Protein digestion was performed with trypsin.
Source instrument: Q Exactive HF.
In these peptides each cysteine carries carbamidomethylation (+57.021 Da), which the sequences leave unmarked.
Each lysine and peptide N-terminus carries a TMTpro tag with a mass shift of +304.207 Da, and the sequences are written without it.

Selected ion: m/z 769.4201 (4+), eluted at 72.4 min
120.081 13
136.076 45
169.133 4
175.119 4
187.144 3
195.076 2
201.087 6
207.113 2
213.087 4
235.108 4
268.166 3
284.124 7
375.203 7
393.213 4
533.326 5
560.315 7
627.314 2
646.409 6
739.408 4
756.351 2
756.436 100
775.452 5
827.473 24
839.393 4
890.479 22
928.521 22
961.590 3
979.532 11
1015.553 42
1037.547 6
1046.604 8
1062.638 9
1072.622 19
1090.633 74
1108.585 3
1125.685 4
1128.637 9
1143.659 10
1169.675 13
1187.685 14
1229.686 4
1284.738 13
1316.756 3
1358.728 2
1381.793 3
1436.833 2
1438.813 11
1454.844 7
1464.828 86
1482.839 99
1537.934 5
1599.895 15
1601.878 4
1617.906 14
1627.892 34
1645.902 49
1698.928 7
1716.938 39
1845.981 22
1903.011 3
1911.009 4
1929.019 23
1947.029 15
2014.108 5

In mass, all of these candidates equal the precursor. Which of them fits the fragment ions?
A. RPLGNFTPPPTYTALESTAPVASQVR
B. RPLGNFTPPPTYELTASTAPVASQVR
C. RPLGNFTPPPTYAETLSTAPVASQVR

C; RPLGNFTPPPTYAETLSTAPVASQVR.

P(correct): 99%
Fragment assignments: y1 (175.119), y5 (560.315), y7 (756.436), y8 (827.473), y9 (928.521), y10 (1015.553), y11 (1128.637), y12 (1229.686), y13 (1358.728), b7 (1090.633), b8 (1187.685), b9 (1284.738), b10 (1381.793), b11 (1482.839), b12 (1645.902), b13 (1716.938), b14 (1845.981), b15 (1947.029), y7-NH3 (739.408), b7-H2O (1072.622), b8-H2O (1169.675), b11-H2O (1464.828), b12-H2O (1627.892), b13-H2O (1698.928), b15-H2O (1929.019), a7 (1062.638), a11 (1454.844), a12 (1617.906), int(AE) (201.087), int(YA-CO) (207.113), int(YA) (235.108), int(PLG) (268.166), int(TPPP) (393.213), int(PPPTYA) (627.314), F immonium (120.081), Y immonium (136.076)